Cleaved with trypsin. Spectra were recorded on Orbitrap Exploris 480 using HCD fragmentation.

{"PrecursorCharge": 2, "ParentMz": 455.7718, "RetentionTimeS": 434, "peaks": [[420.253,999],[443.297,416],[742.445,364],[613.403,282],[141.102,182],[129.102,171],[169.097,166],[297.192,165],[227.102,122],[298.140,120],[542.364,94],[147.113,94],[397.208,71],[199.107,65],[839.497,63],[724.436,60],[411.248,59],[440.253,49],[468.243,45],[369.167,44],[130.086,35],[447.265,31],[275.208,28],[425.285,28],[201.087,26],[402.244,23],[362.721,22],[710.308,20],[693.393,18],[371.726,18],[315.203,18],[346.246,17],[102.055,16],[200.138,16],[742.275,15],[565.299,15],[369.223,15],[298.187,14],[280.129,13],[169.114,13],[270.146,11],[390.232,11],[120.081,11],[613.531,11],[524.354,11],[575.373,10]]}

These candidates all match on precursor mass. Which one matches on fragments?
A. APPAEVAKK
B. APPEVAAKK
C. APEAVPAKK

Option C: APEAVPAKK.

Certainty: near certain, 99%
Matched peaks: {"imm(E)": 102.055, "y1-H2O+": 129.102, "y1-NH3+": 130.086, "a2+": 141.102, "y1+": 147.113, "b2+": 169.097, "PE-CO internal": 199.107, "AK internal": 200.138, "EA internal": 201.087, "PE internal": 227.102, "a3+": 270.146, "y2+": 275.208, "b3-H2O+": 280.129, "PAK internal": 297.192, "b3+": 298.140, "y3+": 346.246, "y7-H2O++": 362.721, "y7++": 371.726, "PEAV internal": 397.208, "y8-H2O++": 411.248, "y8++": 420.253, "y4-H2O+": 425.285, "a5+": 440.253, "y4+": 443.297, "b5+": 468.243, "y5+": 542.364, "b6+": 565.299, "y6+": 613.403, "y7-H2O+": 724.436, "y7+": 742.445, "y8+": 839.497}